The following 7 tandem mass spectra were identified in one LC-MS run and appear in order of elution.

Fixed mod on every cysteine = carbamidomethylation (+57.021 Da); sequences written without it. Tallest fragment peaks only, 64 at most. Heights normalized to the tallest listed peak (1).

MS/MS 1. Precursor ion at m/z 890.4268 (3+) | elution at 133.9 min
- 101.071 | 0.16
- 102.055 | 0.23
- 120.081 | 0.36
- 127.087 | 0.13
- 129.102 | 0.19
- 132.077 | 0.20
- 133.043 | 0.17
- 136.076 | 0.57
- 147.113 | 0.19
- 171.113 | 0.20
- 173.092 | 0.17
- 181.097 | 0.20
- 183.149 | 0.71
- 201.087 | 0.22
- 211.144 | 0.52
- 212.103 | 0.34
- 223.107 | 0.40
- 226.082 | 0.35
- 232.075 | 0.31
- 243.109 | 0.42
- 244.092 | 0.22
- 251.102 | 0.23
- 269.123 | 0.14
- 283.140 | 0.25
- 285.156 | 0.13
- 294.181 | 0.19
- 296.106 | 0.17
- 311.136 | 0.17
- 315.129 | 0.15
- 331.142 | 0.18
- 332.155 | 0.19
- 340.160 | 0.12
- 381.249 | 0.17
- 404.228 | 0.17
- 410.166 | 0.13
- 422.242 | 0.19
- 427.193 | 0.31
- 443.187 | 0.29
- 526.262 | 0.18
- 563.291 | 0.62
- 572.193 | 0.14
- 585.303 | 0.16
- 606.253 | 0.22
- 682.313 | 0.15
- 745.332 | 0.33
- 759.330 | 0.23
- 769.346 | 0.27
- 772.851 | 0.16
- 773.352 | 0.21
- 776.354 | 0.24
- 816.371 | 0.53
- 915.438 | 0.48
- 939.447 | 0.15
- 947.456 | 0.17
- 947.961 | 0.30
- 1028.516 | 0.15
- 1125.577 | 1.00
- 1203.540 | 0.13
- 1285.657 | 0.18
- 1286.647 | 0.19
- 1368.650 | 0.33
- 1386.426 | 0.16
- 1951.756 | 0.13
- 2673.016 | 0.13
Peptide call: AENQYGISGPNAVNEPIVACYQFK
Certainty: 99%
Chemical formula: C118H177N31O38S
Calculated mass: 2668.2592 Da
Matched intensity: 74%
Bonds covered: 15 of 23
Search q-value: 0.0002
Peaks accounted for: 101.071 is imm. Q | 102.055 is imm. E | 120.081 is imm. F | 129.102 is y1-H2O | 133.043 is imm. C(cam) | 136.076 is imm. Y | 147.113 is y1 | 171.113 is int(GI) | 173.092 is a2 | 183.149 is int(PI-CO) | 201.087 is b2 | 211.144 is int(PI) | 212.103 is int(PN) | 226.082 is int(EN-H2O) | 232.075 is int(AC) | 243.109 is int(NQ) | 244.092 is int(EN) | 269.123 is int(GPN) | 283.140 is int(PNA) | 285.156 is int(NAV) | 294.181 is y2 | 315.129 is b3 | 331.142 is int(VAC) | 340.160 is int(GPNA) | 381.249 is int(PIVA) | 404.228 is y3-H2O | 422.242 is y3 | 443.187 is b4 | 563.291 is y9^2+ | 585.303 is y4 | 606.253 is b5 | 745.332 is y5 | 759.330 is b7-NH3 | 776.354 is b7 | 816.371 is y6 | 915.438 is y7 | 947.456 is y17^2+ | 947.961 is y17^2+ isotope | 1028.516 is y8 | 1125.577 is y9 | 1368.650 is y11

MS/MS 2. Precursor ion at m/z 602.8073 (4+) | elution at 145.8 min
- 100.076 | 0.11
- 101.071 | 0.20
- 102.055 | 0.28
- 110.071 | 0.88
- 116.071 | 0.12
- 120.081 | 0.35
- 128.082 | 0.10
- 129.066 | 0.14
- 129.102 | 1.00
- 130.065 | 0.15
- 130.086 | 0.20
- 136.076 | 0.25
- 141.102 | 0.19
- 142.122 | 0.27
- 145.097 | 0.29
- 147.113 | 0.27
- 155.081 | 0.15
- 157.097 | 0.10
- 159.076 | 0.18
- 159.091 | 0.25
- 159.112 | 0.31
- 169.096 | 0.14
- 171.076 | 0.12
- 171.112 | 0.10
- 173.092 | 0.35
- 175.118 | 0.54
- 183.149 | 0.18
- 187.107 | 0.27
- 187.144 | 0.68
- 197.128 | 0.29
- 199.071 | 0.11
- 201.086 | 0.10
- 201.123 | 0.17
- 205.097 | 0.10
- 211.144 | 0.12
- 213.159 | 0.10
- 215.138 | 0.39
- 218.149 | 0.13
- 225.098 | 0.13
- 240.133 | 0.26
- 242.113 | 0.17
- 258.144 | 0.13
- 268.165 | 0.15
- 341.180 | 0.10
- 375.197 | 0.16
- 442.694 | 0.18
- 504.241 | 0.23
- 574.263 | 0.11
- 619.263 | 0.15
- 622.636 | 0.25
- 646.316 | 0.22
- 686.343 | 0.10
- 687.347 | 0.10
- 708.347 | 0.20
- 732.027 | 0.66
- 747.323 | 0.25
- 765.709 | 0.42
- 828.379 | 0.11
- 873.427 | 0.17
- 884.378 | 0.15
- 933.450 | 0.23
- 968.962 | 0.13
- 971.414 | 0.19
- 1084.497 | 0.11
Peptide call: ITASVAPLKQEADLSHQDEAER
Certainty: 99%
Chemical formula: C101H166N30O38
Calculated mass: 2407.1979 Da
Matched intensity: 69%
Bonds covered: 14 of 21
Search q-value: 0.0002
Peaks accounted for: 101.071 is imm. Q | 102.055 is imm. E | 110.071 is imm. H | 141.102 is int(AP-CO) | 145.097 is int(TA-CO) | 155.081 is int(TA-H2O) | 159.076 is int(AS) | 159.112 is int(SV-CO) | 169.096 is int(AP) | 171.112 is int(VA) | 173.092 is int(TA) | 175.118 is y1 | 183.149 is int(PL-CO) | 187.107 is int(SV) | 187.144 is a2 | 197.128 is b2-H2O | 201.086 is int(EA) | 201.123 is int(LS) | 211.144 is int(PL) | 215.138 is b2 | 225.098 is int(SH) | 240.133 is int(ASV-H2O) | 258.144 is int(ASV) | 268.165 is b3-H2O | 375.197 is y3 | 442.694 is y7^2+ | 504.241 is y4 | 619.263 is y5 | 622.636 is y16^3+ | 646.316 is y17^3+ | 708.347 is y19^3+ | 732.027 is y20^3+ | 747.323 is y6 | 765.709 is y21^3+ | 828.379 is y14^2+ | 884.378 is y7 | 933.450 is y16^2+ | 968.962 is y17^2+ | 971.414 is y8 | 1084.497 is y9

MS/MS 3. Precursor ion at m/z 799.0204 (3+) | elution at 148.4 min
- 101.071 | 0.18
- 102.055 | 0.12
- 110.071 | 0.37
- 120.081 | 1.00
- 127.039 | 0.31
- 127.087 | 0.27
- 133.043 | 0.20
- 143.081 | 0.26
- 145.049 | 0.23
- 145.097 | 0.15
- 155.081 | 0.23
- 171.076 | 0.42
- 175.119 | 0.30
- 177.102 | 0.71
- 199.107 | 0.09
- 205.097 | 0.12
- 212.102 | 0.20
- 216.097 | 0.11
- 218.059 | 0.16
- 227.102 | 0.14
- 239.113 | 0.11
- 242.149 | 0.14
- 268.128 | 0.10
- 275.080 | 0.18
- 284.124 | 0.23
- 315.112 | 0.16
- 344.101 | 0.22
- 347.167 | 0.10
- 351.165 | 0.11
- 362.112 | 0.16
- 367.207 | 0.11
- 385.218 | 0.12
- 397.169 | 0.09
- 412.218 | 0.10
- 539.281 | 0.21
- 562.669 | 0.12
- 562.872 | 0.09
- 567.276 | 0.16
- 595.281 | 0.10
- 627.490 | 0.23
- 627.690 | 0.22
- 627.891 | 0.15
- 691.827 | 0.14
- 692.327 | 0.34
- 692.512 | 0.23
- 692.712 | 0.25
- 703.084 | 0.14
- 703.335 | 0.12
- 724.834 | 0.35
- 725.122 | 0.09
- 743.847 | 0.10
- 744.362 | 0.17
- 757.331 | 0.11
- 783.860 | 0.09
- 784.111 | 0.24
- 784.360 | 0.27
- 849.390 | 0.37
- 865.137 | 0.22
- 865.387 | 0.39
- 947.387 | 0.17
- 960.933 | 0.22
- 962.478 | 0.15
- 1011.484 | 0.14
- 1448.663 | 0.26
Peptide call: CGGSITNEQPGCTAIGEMFHTK
Certainty: 90%
Chemical formula: C98H155N29O35S3
Calculated mass: 2394.0403 Da
Matched intensity: 35%
Bonds covered: 8 of 21
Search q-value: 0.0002
Peaks accounted for: 101.071 is imm. Q | 102.055 is imm. E | 110.071 is imm. H | 120.081 is imm. F | 133.043 is a1 | 218.059 is b2 | 242.149 is int(AIG) | 275.080 is b3 | 315.112 is int(PGC) | 344.101 is b4-H2O | 362.112 is b4 | 367.207 is y3-H2O | 385.218 is y3 | 724.834 is y13^2+ | 849.390 is y7 | 947.387 is b9 | 960.933 is y17^2+ | 962.478 is y8 | 1448.663 is y13

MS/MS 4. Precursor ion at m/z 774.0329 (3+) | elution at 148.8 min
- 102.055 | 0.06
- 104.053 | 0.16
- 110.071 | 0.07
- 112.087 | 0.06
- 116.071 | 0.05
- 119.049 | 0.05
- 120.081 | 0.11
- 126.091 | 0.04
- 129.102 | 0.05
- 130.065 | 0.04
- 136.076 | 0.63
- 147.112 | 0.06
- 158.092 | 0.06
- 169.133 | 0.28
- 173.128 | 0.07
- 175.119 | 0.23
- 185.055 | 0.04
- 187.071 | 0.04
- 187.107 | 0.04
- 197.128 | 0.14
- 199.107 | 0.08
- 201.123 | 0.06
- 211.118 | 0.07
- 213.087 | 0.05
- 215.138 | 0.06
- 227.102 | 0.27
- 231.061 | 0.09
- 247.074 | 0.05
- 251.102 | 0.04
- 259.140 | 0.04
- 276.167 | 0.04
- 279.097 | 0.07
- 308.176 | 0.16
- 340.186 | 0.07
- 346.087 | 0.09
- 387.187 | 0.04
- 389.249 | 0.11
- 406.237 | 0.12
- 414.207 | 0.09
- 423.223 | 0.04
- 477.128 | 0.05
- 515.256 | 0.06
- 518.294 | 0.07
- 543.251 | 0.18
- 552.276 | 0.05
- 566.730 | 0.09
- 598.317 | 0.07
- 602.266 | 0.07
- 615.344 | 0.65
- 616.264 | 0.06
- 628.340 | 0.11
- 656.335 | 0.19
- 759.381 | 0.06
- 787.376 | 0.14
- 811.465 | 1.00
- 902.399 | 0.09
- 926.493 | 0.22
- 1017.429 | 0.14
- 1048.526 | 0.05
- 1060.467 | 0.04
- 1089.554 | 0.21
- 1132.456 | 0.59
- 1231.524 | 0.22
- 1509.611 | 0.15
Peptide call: ARGEELMDDDVYDPVPEITR
Certainty: 99%
Chemical formula: C98H154N26O37S
Calculated mass: 2319.0689 Da
Matched intensity: 89%
Bonds covered: 15 of 19
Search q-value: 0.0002
Peaks accounted for: 102.055 is imm. E | 104.053 is imm. M | 112.087 is imm. R-NH3 | 136.076 is imm. Y | 158.092 is y1-NH3 | 169.133 is int(PV-CO) | 175.119 is y1 | 187.071 is int(GE) | 197.128 is int(PV) | 199.107 is int(PE-CO) | 211.118 is b2-NH3 | 213.087 is int(DP) | 215.138 is int(IT) | 227.102 is int(PE) | 231.061 is int(DD) | 247.074 is int(MD) | 251.102 is int(YD-CO) | 259.140 is y2-NH3 | 276.167 is y2 | 279.097 is int(YD) | 308.176 is y5^2+ | 340.186 is int(PEI) | 346.087 is int(DDD) | 389.249 is y3 | 406.237 is y7^2+ | 414.207 is b4 | 423.223 is int(PVPE) | 477.128 is int(MDDD) | 515.256 is a5 | 518.294 is y4 | 543.251 is b5 | 566.730 is b10^2+ | 598.317 is y5-NH3 | 615.344 is y5 | 616.264 is b11^2+ | 628.340 is a6 | 656.335 is b6 | 759.381 is a7 | 787.376 is b7 | 811.465 is y7 | 902.399 is b8 | 926.493 is y8 | 1017.429 is b9 | 1089.554 is y9 | 1132.456 is b10 | 1231.524 is b11 | 1509.611 is b13

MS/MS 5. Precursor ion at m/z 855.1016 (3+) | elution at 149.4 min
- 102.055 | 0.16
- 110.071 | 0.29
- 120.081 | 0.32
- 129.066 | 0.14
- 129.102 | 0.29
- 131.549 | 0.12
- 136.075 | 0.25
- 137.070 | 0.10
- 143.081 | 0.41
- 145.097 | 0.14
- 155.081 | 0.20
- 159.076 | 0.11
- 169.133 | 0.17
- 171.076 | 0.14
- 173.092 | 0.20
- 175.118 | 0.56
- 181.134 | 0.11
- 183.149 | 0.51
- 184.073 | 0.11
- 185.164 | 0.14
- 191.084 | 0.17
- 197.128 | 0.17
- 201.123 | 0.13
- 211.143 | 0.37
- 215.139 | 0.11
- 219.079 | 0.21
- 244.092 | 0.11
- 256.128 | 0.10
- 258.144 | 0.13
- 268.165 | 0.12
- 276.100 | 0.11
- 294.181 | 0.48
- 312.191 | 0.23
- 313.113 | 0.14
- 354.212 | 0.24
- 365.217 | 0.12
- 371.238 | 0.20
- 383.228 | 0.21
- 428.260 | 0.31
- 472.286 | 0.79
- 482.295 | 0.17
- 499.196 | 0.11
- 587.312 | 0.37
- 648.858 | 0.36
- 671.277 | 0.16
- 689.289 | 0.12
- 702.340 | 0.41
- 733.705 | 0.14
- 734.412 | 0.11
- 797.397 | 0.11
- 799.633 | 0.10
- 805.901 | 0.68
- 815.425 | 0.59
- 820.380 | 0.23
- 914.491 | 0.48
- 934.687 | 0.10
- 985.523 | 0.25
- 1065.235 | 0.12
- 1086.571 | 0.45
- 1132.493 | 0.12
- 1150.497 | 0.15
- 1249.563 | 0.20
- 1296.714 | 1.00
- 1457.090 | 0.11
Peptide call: SMGSTATAISSSSVPLTAVIDDTPVR
Certainty: 99%
Chemical formula: C107H183N29O41S
Calculated mass: 2562.2847 Da
Matched intensity: 64%
Bonds covered: 13 of 25
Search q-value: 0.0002
Peaks accounted for: 145.097 is int(TA-CO) | 155.081 is int(TA-H2O) | 169.133 is int(VP-CO) | 173.092 is int(TA) | 175.118 is y1 | 183.149 is int(PL-CO) | 191.084 is a2 | 197.128 is int(VP) | 201.123 is int(IS) | 211.143 is int(PL) | 215.139 is int(LT) | 219.079 is b2 | 276.100 is b3 | 294.181 is int(PLT-H2O) | 312.191 is int(PLT) | 354.212 is y3-NH3 | 371.238 is y3 | 383.228 is int(PLTA) | 472.286 is y4 | 482.295 is int(PLTAV) | 587.312 is y5 | 648.858 is y12^2+ | 689.289 is b8-H2O | 702.340 is y6 | 815.425 is y7 | 820.380 is b9 | 914.491 is y8 | 985.523 is y9 | 1086.571 is y10 | 1150.497 is b13-H2O | 1249.563 is b14-H2O | 1296.714 is y12

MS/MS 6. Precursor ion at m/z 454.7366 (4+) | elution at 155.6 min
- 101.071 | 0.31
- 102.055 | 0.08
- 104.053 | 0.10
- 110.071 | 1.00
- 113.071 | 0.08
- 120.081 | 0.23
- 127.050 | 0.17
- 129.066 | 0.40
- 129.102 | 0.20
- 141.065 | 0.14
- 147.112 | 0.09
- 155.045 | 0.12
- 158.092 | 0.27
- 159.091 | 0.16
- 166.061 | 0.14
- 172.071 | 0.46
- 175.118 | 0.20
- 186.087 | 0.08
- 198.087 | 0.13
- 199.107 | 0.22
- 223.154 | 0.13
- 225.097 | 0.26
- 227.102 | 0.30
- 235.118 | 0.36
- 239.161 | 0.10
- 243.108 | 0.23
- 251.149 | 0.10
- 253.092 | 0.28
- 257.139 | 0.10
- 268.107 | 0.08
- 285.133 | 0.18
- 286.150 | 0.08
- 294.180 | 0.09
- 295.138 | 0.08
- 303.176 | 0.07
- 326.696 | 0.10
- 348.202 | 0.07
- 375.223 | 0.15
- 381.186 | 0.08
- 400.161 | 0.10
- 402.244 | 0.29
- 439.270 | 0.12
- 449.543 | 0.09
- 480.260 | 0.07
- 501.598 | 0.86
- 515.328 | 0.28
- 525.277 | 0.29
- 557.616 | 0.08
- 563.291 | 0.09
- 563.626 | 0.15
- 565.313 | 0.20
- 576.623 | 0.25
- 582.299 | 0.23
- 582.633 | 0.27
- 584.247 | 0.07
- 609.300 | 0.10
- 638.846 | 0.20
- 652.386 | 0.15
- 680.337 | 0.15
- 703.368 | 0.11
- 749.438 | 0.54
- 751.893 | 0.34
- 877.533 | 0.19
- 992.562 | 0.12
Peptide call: AGNAPEFHDKPHIVQR
Certainty: 99%
Chemical formula: C80H122N26O23
Calculated mass: 1814.9176 Da
Matched intensity: 80%
Bonds covered: 15 of 15
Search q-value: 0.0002
Peaks accounted for: 101.071 is a2 | 102.055 is imm. E | 110.071 is imm. H | 120.081 is imm. F | 129.066 is b2 | 158.092 is y1-NH3 | 172.071 is int(GN) | 175.118 is y1 | 186.087 is int(NA) | 199.107 is int(PE-CO) | 223.154 is int(HI-CO) | 225.097 is b3-H2O | 227.102 is int(PE) | 235.118 is int(PH) | 243.108 is b3 | 251.149 is int(HI) | 253.092 is int(HD) | 257.139 is int(FH-CO) | 285.133 is int(FH) | 286.150 is y2-NH3 | 303.176 is y2 | 326.696 is y5^2+ | 348.202 is int(PHI) | 375.223 is y6^2+ | 381.186 is int(HDK) | 400.161 is int(FHD) | 402.244 is y3 | 439.270 is y7^2+ | 501.598 is y12^3+ | 515.328 is y4 | 525.277 is y13^3+ | 563.291 is y14^3+ | 563.626 is y14^3+ isotope | 565.313 is y9^2+ | 582.299 is y15^3+ | 582.633 is y15^3+ isotope | 638.846 is y10^2+ | 652.386 is y5 | 703.368 is y11^2+ | 749.438 is y6 | 751.893 is y12^2+ | 877.533 is y7 | 992.562 is y8
Likely co-fragmented peptide: SHLDMTAEWFK (3+, m/z 455.55): 147.112 is y1 | 294.180 is y2 | 480.260 is y3 | 584.247 is b5 | 609.300 is y4 | 680.337 is y5

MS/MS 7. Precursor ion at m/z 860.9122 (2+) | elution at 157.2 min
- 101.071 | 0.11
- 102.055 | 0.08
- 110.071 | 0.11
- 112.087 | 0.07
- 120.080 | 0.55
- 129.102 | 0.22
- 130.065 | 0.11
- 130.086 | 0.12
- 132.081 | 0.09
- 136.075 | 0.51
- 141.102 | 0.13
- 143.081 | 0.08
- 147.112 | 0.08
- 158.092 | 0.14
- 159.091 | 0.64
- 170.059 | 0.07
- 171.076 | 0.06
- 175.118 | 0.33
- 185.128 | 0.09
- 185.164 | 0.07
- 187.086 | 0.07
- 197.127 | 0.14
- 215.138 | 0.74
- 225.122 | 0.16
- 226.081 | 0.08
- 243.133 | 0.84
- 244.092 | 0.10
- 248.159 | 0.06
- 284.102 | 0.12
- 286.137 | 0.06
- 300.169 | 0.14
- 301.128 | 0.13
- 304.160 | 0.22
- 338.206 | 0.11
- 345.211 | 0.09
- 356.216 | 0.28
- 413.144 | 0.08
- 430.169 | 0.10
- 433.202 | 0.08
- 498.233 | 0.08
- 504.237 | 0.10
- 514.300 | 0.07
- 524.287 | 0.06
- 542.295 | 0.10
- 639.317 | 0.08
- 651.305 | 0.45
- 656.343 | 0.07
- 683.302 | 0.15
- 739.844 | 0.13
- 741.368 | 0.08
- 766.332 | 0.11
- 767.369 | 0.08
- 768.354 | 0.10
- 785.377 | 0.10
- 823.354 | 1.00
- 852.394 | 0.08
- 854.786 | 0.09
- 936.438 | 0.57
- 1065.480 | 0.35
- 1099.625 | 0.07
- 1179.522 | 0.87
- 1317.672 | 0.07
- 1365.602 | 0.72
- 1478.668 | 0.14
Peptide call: ELIWNEIGDFAEER
Certainty: 99%
Chemical formula: C77H113N19O26
Calculated mass: 1719.8104 Da
Matched intensity: 77%
Bonds covered: 12 of 13
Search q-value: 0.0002
Peaks accounted for: 102.055 is a1 | 112.087 is imm. R-NH3 | 120.080 is imm. F | 158.092 is y1-NH3 | 159.091 is imm. W | 175.118 is y1 | 215.138 is a2 | 225.122 is b2-H2O | 226.081 is int(NE-H2O) | 243.133 is b2 | 244.092 is int(NE) | 286.137 is int(IGD) | 300.169 is int(IW) | 301.128 is int(WN) | 304.160 is y2 | 338.206 is b3-H2O | 356.216 is b3 | 430.169 is int(WNE) | 433.202 is y3 | 504.237 is y4 | 514.300 is a4 | 524.287 is b4-H2O | 542.295 is b4 | 639.317 is b5-NH3 | 651.305 is y5 | 656.343 is b5 | 683.302 is y11^2+ | 739.844 is y12^2+ | 766.332 is y6 | 767.369 is b6-H2O | 768.354 is b6-NH3 | 785.377 is b6 | 823.354 is y7 | 852.394 is parent-NH3^2+ | 936.438 is y8 | 1065.480 is y9 | 1179.522 is y10 | 1365.602 is y11

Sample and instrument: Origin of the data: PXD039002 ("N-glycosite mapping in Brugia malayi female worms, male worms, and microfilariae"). Biological source: Brugia malayi. Recorded for this sample: material: whole worms; time: adult male; treatment: PNGase F deglycosylation in 18O water; extract: total tryptic peptides (no enrichment). Proteins were subjected to digestion with trypsin. Instrument | Q Exactive.